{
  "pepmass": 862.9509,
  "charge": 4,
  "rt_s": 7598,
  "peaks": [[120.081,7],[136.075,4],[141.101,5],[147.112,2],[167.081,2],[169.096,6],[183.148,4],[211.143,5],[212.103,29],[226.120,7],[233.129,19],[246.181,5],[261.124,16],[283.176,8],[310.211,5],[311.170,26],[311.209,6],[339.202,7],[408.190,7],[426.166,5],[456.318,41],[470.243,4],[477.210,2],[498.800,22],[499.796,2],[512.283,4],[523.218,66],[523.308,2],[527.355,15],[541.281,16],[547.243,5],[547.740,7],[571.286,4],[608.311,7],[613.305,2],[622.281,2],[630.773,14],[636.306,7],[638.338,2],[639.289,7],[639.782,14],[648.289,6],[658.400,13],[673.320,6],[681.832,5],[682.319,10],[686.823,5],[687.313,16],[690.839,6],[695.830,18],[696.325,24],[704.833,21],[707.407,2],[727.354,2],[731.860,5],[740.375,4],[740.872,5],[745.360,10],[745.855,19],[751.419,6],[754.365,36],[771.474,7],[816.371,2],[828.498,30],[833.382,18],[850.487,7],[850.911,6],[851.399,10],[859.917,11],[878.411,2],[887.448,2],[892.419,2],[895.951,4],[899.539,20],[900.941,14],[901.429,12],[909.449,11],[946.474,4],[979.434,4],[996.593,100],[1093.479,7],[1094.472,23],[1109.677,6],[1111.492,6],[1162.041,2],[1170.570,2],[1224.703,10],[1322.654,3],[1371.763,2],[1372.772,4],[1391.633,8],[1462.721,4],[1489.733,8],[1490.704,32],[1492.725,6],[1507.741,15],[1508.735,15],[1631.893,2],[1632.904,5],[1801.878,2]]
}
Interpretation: QGPPHINHDDPSLVPNVPYFDLPAGLMAPLVK - confident, 99%
PTMs: none
Molecular formula: C159H242N40O44S
Bond coverage: 18 of 31
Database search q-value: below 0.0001
Protein: Calcium homeostasis endoplasmic reticulum protein (CHERP, Q8IWX8)
Location: 629-660
Neutral mass: 3447.774 Da
Residues whose order the peaks leave open: Q1-D10, P11-S12, P15-N16, P18-Y19, P29-L30
Peak labels:
147.112 y1
246.181 y2
456.318 y4
527.355 y5
658.400 y6
771.474 y7
828.498 y8
899.539 y9
996.593 y10
498.800 y10^2
1109.677 y11
1224.703 y12
1371.763 y13
1631.893 y15
1111.492 b10
648.289 b12^2
704.833 b13^2
1507.741 b14
754.365 b14^2
859.917 b16^2
909.449 b17^2
1170.570 b21^2
613.305 b6-17
727.354 b7-17
979.434 b9-17
1093.479 b10-18
1094.472 b10-17
547.243 b10-18^2
547.740 b10-17^2
639.289 b12-18^2
639.782 b12-17^2
1391.633 b13-17
695.830 b13-18^2
696.325 b13-17^2
1489.733 b14-18
1490.704 b14-17
745.360 b14-18^2
745.855 b14-17^2
850.911 b16-18^2
851.399 b16-17^2
900.941 b17-17^2
1162.041 b21-17^2
141.101 internal PA-28
169.096 internal PA
183.148 internal LP-28
211.143 internal LP
212.103 internal PN
226.120 internal PAG
233.129 internal PY-28
261.124 internal PY
310.211 internal LVP
311.170 internal VPN
339.202 internal LPAG
408.190 internal PYF
426.166 internal YFD
470.243 internal PAGLM
523.218 internal PYFD
541.281 internal PAGLMA
571.286 internal PNVPY
636.306 internal PYFDL
120.081 imm F
136.075 imm Y
1508.735 b14+i

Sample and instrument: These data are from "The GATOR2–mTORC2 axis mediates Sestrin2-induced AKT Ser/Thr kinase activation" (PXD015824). The sample is from Homo sapiens. Digestion of the proteins employed trypsin. The measurements used Orbitrap Fusion as the mass spectrometer and HCD for fragmentation.